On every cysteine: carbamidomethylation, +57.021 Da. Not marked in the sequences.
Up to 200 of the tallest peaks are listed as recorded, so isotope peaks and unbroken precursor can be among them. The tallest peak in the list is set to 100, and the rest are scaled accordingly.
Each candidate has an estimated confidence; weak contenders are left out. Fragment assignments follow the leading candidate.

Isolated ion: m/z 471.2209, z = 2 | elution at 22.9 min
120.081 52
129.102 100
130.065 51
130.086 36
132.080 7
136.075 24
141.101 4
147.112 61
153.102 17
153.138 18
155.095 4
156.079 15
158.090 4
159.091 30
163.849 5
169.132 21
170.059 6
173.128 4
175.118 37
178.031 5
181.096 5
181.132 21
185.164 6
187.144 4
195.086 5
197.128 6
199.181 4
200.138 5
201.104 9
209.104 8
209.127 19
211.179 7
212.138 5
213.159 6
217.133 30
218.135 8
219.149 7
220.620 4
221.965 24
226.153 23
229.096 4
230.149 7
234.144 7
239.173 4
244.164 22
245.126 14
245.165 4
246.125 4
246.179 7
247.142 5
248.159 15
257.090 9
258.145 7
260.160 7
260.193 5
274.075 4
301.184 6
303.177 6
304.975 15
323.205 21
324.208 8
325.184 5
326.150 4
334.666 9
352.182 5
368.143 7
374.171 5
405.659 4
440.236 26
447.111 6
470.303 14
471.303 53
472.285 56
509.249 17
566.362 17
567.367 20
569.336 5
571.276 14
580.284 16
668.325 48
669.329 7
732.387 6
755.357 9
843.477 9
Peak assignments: 175.118: y1, 303.177: y2, 440.236: y3, 571.276: y4, 668.325: y5, 334.666: y5^2, 755.357: y6, 158.090: y1-NH3, 326.150: y5-NH3^2, 246.125: a2, 159.091: imm. W, 669.329: y5+i
Peptide matches:
  WSPMHQR, 0.99
Modifications: none; Calculated monoisotopic mass: 940.4338 Da; Error: -6.9 ppm; Share of listed intensity explained: 16%; Bond coverage: 6 of 6; Protein match: Neurobeachin (Nbea, Q9EPN1); Taxon: Mus musculus; Observed mass: 940.427 Da; Residues whose order the peaks leave open: none

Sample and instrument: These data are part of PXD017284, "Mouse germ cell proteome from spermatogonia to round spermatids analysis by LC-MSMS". The sample material stems from Mus musculus. The sample: material: male germ cells; fraction: fraction 4. Digest: trypsin. The spectra come from Q Exactive HF, and fragmentation was by HCD.